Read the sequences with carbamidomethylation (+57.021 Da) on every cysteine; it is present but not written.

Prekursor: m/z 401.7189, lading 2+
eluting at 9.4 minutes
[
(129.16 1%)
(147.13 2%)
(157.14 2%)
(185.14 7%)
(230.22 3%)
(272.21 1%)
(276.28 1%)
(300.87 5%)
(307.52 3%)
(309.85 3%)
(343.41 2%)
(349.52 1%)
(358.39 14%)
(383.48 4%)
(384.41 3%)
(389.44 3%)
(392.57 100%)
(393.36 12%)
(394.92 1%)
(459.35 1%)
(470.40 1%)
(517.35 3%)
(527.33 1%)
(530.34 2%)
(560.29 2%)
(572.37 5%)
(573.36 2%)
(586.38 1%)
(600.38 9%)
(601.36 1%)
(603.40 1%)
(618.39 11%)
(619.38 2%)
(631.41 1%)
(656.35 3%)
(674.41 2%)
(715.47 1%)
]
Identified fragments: y3 = 389.44 | y4 = 517.35 | y5 = 618.39 | y5++ = 309.85 | y6++ = 358.39 | b2 = 185.14 | b5 = 527.33 | b6 = 656.35 | y5-H2O = 600.38 | y5-H2O++ = 300.87 | a2 = 157.14 | p-H2O++ = 392.57 | y5 13C = 619.38
Likeliest peptide: SPTQIEK, probability 0.99
Modified residues: none
Calculated monoisotopic mass: 801.4232 Da
Mass error: +0.0 ppm
Neutral mass: 801.423 Da
Order not shown by the fragments: none

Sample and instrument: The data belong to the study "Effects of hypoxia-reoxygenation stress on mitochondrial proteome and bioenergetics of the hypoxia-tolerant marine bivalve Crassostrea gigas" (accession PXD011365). The sample is from Magallana gigas. Conditions of this sample: material: gill mitochondria; extract: phosphoprotein-enriched mitochondrial proteins. Digestion protease: trypsin. Fragmentation type: CID. MS2 resolution: low (0.5 m/z tolerance).